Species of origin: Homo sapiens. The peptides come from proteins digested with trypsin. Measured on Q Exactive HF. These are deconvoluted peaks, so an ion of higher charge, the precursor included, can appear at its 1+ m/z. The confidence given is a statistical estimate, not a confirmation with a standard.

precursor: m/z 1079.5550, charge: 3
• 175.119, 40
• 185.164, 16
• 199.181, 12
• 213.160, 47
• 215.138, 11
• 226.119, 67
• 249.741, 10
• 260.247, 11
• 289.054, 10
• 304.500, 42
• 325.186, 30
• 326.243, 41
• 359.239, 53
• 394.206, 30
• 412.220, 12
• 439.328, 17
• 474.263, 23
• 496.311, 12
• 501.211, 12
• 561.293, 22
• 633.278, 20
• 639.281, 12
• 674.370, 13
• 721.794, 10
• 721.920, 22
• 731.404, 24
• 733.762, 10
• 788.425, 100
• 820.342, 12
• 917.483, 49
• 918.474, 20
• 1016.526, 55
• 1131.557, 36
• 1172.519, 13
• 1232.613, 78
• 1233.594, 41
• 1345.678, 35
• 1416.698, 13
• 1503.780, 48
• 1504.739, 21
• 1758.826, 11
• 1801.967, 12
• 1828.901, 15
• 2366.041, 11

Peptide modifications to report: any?
No modification to report.

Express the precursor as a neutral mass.
Mass (neutral) 3235.643 Da, computed as (m/z − 1.00728) × 3.

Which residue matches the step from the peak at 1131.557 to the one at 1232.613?
The residue mass of threonine (T) is 101.048, which matches the gap of 101.056.

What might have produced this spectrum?
#1 VLIISTSTTNDYTPQVSAITDVEGGLSDALR [near certain, 99%]

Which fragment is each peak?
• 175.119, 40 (y1)
• 185.164, 16 (a2)
• 199.181, 12 (?)
• 213.160, 47 (b2)
• 215.138, 11 (IT internal)
• 226.119, 67 (PQ internal)
• 249.741, 10 (?)
• 260.247, 11 (?)
• 289.054, 10 (?)
• 304.500, 42 (?)
• 325.186, 30 (PQV internal)
• 326.243, 41 (b3)
• 359.239, 53 (y3)
• 394.206, 30 (?)
• 412.220, 12 (PQVS internal)
• 439.328, 17 (b4)
• 474.263, 23 (y4)
• 496.311, 12 (?)
• 501.211, 12 (?)
• 561.293, 22 (y5)
• 633.278, 20 (?)
• 639.281, 12 (?)
• 674.370, 13 (y6)
• 721.794, 10 (?)
• 721.920, 22 (?)
• 731.404, 24 (y7)
• 733.762, 10 (?)
• 788.425, 100 (y8)
• 820.342, 12 (?)
• 917.483, 49 (y9)
• 918.474, 20 (?)
• 1016.526, 55 (y10)
• 1131.557, 36 (y11)
• 1172.519, 13 (?)
• 1232.613, 78 (y12)
• 1233.594, 41 (?)
• 1345.678, 35 (y13)
• 1416.698, 13 (?)
• 1503.780, 48 (y15)
• 1504.739, 21 (?)
• 1758.826, 11 (?)
• 1801.967, 12 (?)
• 1828.901, 15 (?)
• 2366.041, 11 (?)

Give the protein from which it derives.
Biorientation of chromosomes in cell division protein 1-like 1 (BOD1L1, Q8NFC6), residues 2070 to 2100.

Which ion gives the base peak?
Peak at m/z 788.425, assigned y8: the last 8 residues (GGLSDALR), charge 1+.

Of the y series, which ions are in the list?
y1, y3, y4, y5, y6, y7, y8, y9, y10, y11, y12, y13 and y15.

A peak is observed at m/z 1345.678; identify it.
m/z 1345.678 = y13; the last 13 residues (ITDVEGGLSDALR), charge 1+.